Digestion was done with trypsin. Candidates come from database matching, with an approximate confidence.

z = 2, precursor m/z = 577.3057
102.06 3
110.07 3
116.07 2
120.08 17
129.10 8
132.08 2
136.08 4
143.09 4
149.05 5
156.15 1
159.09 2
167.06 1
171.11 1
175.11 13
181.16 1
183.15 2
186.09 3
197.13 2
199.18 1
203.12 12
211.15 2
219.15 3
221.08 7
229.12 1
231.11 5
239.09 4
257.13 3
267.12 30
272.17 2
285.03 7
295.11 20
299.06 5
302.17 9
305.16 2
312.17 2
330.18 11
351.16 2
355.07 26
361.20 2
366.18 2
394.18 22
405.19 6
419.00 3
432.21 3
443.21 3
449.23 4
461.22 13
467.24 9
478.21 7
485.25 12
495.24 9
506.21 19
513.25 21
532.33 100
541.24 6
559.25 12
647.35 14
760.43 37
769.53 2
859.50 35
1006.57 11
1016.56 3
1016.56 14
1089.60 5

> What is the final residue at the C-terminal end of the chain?
R = arginine.

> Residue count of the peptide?
Length: 9 residues.

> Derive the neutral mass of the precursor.
That works out to 1152.597 Da: (m/z − 1.00728) × 2.

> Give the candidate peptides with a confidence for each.
M[+15.9949]FVLDPIFR [0.99]

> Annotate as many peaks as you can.
532.33 y4; 647.35 y5; 760.43 y6; 859.50 y7; 1006.57 y8; 295.11 b2; 394.18 b3; 305.16 y2-NH3; 231.11 b2-CH4SO; 330.18 b3-CH4SO; 267.12 a2; 366.18 a3; 183.15 internal PI-CO; 211.15 internal PI; 229.12 internal LD; 120.08 immonium F

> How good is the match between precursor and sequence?
Theoretical m/z = 577.3074, thus error = -2.9 ppm.

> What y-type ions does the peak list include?
y4, y5, y6, y7 and y8.

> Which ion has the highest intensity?
That's y4 at m/z 532.33, in other words the last 4 residues (PIFR), charge 1+.

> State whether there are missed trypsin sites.
Zero missed sites.